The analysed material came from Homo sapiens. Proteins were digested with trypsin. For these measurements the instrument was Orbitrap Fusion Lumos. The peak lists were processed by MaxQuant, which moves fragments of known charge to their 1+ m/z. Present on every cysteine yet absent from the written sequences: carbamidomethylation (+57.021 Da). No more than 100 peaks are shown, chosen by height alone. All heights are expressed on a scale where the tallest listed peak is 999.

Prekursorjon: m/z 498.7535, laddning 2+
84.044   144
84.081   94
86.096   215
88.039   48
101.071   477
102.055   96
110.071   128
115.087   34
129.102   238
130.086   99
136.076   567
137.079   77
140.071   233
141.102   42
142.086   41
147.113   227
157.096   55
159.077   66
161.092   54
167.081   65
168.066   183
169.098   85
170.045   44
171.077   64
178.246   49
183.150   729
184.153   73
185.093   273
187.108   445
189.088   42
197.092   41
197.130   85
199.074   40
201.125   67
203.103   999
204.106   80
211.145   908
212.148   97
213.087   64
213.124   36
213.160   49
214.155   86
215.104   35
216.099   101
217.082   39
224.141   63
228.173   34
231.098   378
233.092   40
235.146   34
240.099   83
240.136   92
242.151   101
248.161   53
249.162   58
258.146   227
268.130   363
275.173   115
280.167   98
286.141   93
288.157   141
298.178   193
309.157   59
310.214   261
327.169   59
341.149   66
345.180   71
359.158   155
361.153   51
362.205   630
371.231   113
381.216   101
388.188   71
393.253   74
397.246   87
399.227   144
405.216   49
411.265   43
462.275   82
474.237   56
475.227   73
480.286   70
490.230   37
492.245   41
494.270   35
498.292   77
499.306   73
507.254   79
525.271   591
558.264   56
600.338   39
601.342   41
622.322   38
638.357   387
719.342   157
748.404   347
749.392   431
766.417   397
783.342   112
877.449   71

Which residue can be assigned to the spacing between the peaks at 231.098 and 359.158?
The peaks are 128.060 apart, matching glutamine (Q) with residue mass 128.059.

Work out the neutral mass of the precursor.
Using (m/z − 1.00728) × 2, the mass is 995.492 Da.

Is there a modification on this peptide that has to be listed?
None.

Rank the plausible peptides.
TEQLYSQK
Est. probability: 0.99

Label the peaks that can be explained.
84.04 immonium E-18
84.08 immonium K-17
86.10 immonium L/I
101.07 immonium Q
102.06 immonium E
129.10 y1-18
130.09 y1-17
136.08 immonium Y
137.08 immonium Y 13C
147.11 y1
203.10 a2
204.11 a2 13C
213.09 b2-18
214.16 int(QL-28)
216.10 int(SQ)
231.10 b2
242.15 int(QL)
258.15 y2-17
275.17 y2
341.15 b3-18
345.18 y3-17
359.16 b3
362.21 y3
405.22 int(QLY)
492.25 int(QLYS)
507.25 y4-18
525.27 y4
638.36 y5
748.40 y6-18
749.39 y6-17
766.42 y6
877.45 y7-18

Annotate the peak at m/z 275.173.
It is y2 at m/z 275.173: the last 2 residues (QK), charge 1+.

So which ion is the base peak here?
Ion a2 is the peak at m/z 203.103: the first 2 residues (TE), charge 1+, minus CO.